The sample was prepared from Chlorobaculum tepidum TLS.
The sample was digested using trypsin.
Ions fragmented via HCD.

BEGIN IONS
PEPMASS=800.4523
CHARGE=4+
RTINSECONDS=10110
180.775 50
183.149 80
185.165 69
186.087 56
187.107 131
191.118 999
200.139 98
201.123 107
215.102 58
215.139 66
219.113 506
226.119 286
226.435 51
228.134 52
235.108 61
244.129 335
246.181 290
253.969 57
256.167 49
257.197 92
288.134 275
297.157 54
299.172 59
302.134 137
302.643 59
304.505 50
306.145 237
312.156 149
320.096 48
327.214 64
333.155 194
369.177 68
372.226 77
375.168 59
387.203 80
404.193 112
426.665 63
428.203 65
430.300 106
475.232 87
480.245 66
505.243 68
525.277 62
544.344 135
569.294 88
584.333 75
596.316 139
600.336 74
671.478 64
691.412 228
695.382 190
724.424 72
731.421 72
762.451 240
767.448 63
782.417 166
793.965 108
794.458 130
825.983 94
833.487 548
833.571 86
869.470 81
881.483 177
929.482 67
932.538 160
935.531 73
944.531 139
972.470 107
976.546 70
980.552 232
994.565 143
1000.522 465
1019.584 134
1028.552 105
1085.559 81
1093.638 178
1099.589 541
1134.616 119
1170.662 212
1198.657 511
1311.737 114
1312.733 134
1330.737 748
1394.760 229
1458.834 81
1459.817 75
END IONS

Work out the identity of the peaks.
- y2, 246.181
- y4, 430.300
- y5, 544.344
- y6, 691.412
- y7, 762.451
- y8, 833.487
- y10, 1019.584
- y11, 1134.616
- y13, 1330.737
- y14, 1458.834
- y15++, 793.965
- y18++, 944.531
- y25++, 1312.733
- b2, 219.113
- b3, 306.145
- b7, 731.421
- b10, 1000.522
- b11, 1099.589
- b12, 1198.657
- b13, 1311.737
- y18-H2O++, 935.531
- b3-H2O, 288.134
- b4-H2O, 387.203
- a2, 191.118
- a12, 1170.662
- internal-NA, 186.087
- internal-SV, 187.107
- internal-IS, 201.123
- internal-DV, 215.102
- internal-FS, 235.108
- internal-DK, 244.129
- internal-KK, 257.197
- internal-NAI, 299.172
- internal-SVD, 302.134
- internal-PVD, 312.156
- internal-GLR, 327.214
- internal-AFN, 333.155
- internal-PGDV, 369.177
- internal-DKK, 372.226
- internal-AAFN, 404.193
- internal-PVDSVA, 569.294

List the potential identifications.
AFSVGLRPGDVVISVDKKPVDSVAAFNAIVK [0.99]

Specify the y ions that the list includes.
y2, y4, y5, y6, y7, y8, y10, y11, y13, y14, y15, y18 and y25.